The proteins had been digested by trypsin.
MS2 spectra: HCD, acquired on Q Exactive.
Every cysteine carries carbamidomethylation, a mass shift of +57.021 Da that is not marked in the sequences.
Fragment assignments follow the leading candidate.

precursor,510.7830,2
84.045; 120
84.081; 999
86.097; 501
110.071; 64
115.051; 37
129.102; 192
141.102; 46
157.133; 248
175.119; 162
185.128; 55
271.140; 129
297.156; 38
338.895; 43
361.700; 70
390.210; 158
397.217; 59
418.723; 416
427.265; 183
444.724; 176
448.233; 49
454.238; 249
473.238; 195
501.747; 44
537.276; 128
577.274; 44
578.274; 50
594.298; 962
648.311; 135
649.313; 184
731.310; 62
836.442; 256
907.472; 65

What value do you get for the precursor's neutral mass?
Subtract 1.00728 from the m/z and multiply the result by 2: 1019.551 Da.

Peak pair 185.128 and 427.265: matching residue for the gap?
A residue mass of 242.138, that of lysine (K) with a diglycine remnant of ubiquitin, matches the observed gap of 242.137.

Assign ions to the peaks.
y1 at 175.119, y5 at 537.276, y6 at 594.298, y7 at 836.442, y7^2 at 418.723, y8 at 907.472, y8^2 at 454.238, b2 at 185.128, b3 at 427.265, y6-NH3 at 577.274, a2 at 157.133, internal GG at 115.051, Imm-L/I at 86.097

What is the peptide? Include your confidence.
#1 IAK(gg)GGAYAR - very strong